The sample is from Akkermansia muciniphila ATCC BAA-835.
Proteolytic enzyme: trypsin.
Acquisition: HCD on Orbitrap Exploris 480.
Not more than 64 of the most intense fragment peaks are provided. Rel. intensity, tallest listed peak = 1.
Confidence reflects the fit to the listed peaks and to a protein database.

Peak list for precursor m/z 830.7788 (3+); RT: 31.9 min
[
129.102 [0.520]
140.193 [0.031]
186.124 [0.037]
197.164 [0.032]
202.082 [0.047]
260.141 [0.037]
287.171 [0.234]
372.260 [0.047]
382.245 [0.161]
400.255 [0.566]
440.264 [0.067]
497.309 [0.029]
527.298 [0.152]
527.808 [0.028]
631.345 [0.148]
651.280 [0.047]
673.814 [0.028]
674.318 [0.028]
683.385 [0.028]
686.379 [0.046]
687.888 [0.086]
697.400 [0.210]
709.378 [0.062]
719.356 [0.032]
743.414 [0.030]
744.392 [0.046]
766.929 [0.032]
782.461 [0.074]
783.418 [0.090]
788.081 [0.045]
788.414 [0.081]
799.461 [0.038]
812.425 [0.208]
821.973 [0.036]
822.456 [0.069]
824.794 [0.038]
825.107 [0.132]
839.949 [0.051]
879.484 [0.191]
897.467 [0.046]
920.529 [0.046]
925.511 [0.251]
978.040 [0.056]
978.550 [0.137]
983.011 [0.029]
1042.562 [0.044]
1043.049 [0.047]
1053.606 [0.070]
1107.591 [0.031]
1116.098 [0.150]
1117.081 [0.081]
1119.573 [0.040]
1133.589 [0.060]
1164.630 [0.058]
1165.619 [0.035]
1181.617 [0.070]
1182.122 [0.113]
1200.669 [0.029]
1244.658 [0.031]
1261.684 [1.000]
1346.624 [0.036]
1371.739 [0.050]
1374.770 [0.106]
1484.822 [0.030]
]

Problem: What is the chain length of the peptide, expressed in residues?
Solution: It has 22 residues.

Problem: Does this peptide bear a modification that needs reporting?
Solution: Negative.

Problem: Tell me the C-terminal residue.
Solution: Arginine, R.

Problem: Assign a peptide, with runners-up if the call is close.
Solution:
1) KMFEDNKLLGNFKLDGISPAPR: 99%

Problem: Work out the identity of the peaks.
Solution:
ion	m/z
y9	925.511
y7	697.400
y8	812.425
y5	527.298
y20²⁺	1116.098
p-NH3³⁺	825.107
y21²⁺ iso1	1182.122
b13²⁺	783.418
y21³⁺ iso1	788.414
y21²⁺	1181.617
y10	1053.606
y4	440.264
y18²⁺	978.040
b14²⁺	839.949
y13	1371.739
b5	651.280
y13²⁺	686.379
y17²⁺	920.529
b15²⁺	897.467
y21³⁺	788.081
y19²⁺	1042.562
b9	1119.573
y15²⁺	799.461
b2	260.141
b12²⁺	719.356
y20-NH3²⁺	1107.591
y14	1484.822
y11	1200.669
Probable co-eluting peptide: TGKLPWVGIGWYRK (2+), giving b3 287.171, b4 400.255, b5 497.309, b6 683.385, y5 709.378, b7 782.461, y7 879.484, y8 978.550, y9 1164.630, y10 1261.684, y11 1374.770